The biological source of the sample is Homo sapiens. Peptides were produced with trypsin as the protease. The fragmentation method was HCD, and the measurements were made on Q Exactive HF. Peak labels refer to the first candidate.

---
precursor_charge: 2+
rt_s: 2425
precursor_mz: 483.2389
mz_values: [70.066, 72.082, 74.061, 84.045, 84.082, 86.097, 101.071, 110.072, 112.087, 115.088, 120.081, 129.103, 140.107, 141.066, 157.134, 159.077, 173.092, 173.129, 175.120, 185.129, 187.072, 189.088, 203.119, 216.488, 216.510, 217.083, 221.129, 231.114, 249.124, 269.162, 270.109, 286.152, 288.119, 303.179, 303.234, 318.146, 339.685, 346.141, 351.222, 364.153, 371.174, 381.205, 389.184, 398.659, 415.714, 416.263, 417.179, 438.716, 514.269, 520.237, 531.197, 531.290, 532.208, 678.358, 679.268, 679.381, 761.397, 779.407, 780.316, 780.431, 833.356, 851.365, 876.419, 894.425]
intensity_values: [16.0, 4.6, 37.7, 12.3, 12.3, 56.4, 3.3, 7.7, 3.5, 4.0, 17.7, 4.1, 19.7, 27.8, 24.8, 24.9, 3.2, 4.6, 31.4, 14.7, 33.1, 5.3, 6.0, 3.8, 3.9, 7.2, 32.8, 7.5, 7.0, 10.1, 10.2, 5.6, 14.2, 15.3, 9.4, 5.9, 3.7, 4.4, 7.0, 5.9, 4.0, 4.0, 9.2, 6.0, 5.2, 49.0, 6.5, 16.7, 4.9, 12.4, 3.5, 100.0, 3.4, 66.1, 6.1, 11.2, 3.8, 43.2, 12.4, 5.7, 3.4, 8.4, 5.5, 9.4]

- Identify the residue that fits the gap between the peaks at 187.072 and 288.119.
  A difference of 101.047 is observed; it matches threonine (T), residue mass 101.048.

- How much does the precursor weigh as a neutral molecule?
  A neutral mass of 964.463 Da follows from (m/z − 1.00728) × 2.

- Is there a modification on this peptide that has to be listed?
  No modification to report.

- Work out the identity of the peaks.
  175.120 [y1]; 303.179 [y2]; 416.263 [y3]; 531.290 [y4]; 678.358 [y5]; 339.685 [y5(2+)]; 779.407 [y6]; 187.072 [b2]; 288.119 [b3]; 286.152 [y2-NH3]; 514.269 [y4-NH3]; 761.397 [y6-H2O]; 381.205 [y6-H2O(2+)]; 876.419 [y7-H2O]; 438.716 [y7-H2O(2+)]; 270.109 [b3-H2O]; 417.179 [b4-H2O]; 532.208 [b5-H2O]; 159.077 [a2]; 189.088 [internal DT-CO]; 217.083 [internal DT]; 221.129 [internal TF-CO]; 231.114 [internal TF-H2O]; 249.124 [internal TF]; 346.141 [internal DTF-H2O]; 364.153 [internal DTF]; 74.061 [T immonium]; 84.045 [Q-NH3 immonium]; 86.097 [L/I immonium]; 101.071 [Q immonium]; 112.087 [R-NH3 immonium]; 120.081 [F immonium]

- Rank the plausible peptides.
  1) ADTFDLQR (prob. 99%)

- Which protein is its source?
  Dolichyl-diphosphooligosaccharide--protein glycosyltransferase subunit TUSC3 (TUSC3, Q13454), residues 163 to 170.

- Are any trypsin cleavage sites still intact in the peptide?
  There are none.

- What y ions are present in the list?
  y1, y2, y3, y4, y5 and y6.